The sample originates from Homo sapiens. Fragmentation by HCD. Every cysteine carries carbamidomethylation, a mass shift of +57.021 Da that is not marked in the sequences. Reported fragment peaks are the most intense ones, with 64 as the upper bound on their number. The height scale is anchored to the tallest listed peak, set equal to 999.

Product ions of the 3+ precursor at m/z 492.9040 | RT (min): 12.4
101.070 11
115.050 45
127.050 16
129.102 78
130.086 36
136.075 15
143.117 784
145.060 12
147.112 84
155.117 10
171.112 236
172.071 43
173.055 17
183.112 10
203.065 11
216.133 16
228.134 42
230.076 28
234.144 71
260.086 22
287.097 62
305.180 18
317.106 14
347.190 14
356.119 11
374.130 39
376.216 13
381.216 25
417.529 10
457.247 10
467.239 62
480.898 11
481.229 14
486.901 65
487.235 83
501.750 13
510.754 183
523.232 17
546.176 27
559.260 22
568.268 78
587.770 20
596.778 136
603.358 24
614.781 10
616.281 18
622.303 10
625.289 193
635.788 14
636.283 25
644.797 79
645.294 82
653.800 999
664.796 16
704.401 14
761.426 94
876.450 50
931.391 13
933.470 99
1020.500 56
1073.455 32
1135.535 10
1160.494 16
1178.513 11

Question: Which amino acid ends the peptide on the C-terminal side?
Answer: K, that is, lysine.

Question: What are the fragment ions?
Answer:
| m/z | ion |
|---|---|
| 147.11 | y1 |
| 234.14 | y2 |
| 305.18 | y3 |
| 376.22 | y4 |
| 603.36 | y6 |
| 704.40 | y7 |
| 761.43 | y8 |
| 381.22 | y8++ |
| 876.45 | y9 |
| 933.47 | y10 |
| 467.24 | y10++ |
| 1020.50 | y11 |
| 510.75 | y11++ |
| 1135.54 | y12 |
| 568.27 | y12++ |
| 596.78 | y13++ |
| 625.29 | y14++ |
| 653.80 | y15++ |
| 171.11 | b2 |
| 228.13 | b3 |
| 129.10 | y1-H2O |
| 130.09 | y1-NH3 |
| 216.13 | y2-H2O |
| 501.75 | y11-H2O++ |
| 559.26 | y12-H2O++ |
| 587.77 | y13-H2O++ |
| 616.28 | y14-H2O++ |
| 644.80 | y15-H2O++ |
| 143.12 | a2 |
| 486.90 | p-H2O+++ |
| 115.05 | int. GG |
| 127.05 | int. SG-H2O |
| 145.06 | int. SG |
| 172.07 | int. GGG |
| 173.06 | int. GD |
| 203.07 | int. DS |
| 230.08 | int. GGD |
| 260.09 | int. GDS |
| 287.10 | int. GGGD |
| 317.11 | int. GGDS |
| 487.24 | p-H2O+++ 13C |
| 645.29 | y15-H2O++ 13C |

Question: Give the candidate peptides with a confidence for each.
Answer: GLGGGDSGDGTARAASK (secure)

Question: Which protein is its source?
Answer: RUN and FYVE domain-containing protein 1 (RUFY1, Q96T51), residues 90 to 106.

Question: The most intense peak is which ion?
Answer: m/z 653.800: y15++, the last 15 residues (GGGDSGDGTARAASK), charge 2+.

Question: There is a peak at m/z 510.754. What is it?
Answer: The peak at m/z 510.754 belongs to y11++, i.e. the last 11 residues (SGDGTARAASK), charge 2+.